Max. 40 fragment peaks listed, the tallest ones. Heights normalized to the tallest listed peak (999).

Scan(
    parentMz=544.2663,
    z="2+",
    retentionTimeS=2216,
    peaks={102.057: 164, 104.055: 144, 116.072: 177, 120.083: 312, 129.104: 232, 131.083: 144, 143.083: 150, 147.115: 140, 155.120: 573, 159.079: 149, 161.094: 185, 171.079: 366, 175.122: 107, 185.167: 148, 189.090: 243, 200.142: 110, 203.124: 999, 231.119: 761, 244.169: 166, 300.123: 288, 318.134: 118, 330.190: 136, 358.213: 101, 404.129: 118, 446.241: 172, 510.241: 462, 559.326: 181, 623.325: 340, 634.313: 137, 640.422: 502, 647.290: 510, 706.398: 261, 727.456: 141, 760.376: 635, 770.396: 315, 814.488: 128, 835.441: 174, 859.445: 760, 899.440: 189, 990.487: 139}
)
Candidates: {"STEFLSM(ox)TR": "99%"}
Calculated monoisotopic mass: 1086.5016 Da; Precursor mass error: +15.1 ppm; Cleavages seen: 5 of 8; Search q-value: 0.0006; Precursor neutral mass: 1086.518 Da; Specificity: one end was not made by the enzyme
Peak assignments: y4 at 510.24 | b2-H2O at 171.08 | y5 at 623.33 | y6 at 770.40 | Imm-F at 120.08 | b3-H2O at 300.12 | y6-CH4SO at 706.40 | b2 at 189.09 | y7 at 899.44 | a2 at 161.09 | y5-CH4SO at 559.33 | y7-CH4SO at 835.44 | y4-CH4SO at 446.24 | Imm-E at 102.06 | Imm-M at 104.06 | b3 at 318.13 | y1 at 175.12

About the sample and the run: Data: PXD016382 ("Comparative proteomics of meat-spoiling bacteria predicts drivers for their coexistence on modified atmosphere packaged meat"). The sample: material: bacterial cells; medium: meat simulation medium; time: exponential growth phase. Proteins were cut into peptides with trypsin. Which instrument and fragmentation? Q Exactive HF-X and HCD.